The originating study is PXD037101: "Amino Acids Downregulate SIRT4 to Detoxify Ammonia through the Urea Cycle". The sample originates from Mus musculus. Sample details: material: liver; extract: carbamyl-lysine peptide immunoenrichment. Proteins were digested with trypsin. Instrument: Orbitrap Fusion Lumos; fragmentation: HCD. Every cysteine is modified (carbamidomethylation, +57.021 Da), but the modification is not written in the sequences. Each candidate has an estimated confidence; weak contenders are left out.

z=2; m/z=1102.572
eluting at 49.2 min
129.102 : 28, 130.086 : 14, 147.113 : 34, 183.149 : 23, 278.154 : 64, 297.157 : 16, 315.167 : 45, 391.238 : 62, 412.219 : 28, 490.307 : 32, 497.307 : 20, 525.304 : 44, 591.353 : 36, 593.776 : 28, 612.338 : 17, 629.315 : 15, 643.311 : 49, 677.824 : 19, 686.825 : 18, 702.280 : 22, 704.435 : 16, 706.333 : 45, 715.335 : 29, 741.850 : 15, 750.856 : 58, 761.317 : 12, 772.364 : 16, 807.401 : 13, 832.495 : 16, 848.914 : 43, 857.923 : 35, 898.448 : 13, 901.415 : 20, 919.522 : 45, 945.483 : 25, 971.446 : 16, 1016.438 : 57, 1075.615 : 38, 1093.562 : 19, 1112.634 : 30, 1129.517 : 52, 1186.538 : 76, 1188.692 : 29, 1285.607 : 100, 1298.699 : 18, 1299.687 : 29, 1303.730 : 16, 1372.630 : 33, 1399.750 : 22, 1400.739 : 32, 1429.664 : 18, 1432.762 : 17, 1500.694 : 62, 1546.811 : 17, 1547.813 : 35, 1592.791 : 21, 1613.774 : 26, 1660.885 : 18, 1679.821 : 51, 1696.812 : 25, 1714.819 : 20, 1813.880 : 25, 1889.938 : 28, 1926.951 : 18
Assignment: KGEPISCEDLGVSGALTVLMK (98%)
Monoisotopic mass: 2203.1228 Da; Intensity explained: 86%; Cleavages seen: 18 of 20; Neutral mass: 2203.129 Da
Assignments: {"y1-H2O": 129.10, "y1-NH3": 130.09, "y1": 147.11, "y2": 278.15, "b3-H2O": 297.16, "b3": 315.17, "y3": 391.24, "b4": 412.22, "y4": 490.31, "a5": 497.31, "b5": 525.30, "y5": 591.35, "b11^2": 593.78, "b6": 612.34, "b12^2": 643.31, "b13-H2O^2": 677.82, "b13^2": 686.83, "PISCED internal": 702.28, "y6": 704.44, "b14-H2O^2": 706.33, "b14^2": 715.34, "b15-H2O^2": 741.85, "b15^2": 750.86, "b7": 772.36, "b16^2": 807.40, "y8": 832.50, "b17-H2O^2": 848.91, "b17^2": 857.92, "b18-H2O^2": 898.45, "b8": 901.42, "y9": 919.52, "y18^2": 945.48, "b9": 1016.44, "y11": 1075.62, "p-H2O^2": 1093.56, "b10": 1129.52, "b11": 1186.54, "y12": 1188.69, "b12": 1285.61, "y13": 1303.73, "b13": 1372.63, "b14": 1429.66, "y14": 1432.76, "b15": 1500.69, "y15": 1592.79, "b16": 1613.77, "y16": 1679.82, "b17-H2O": 1696.81, "b17": 1714.82, "b18": 1813.88, "y18": 1889.94, "b19": 1926.95}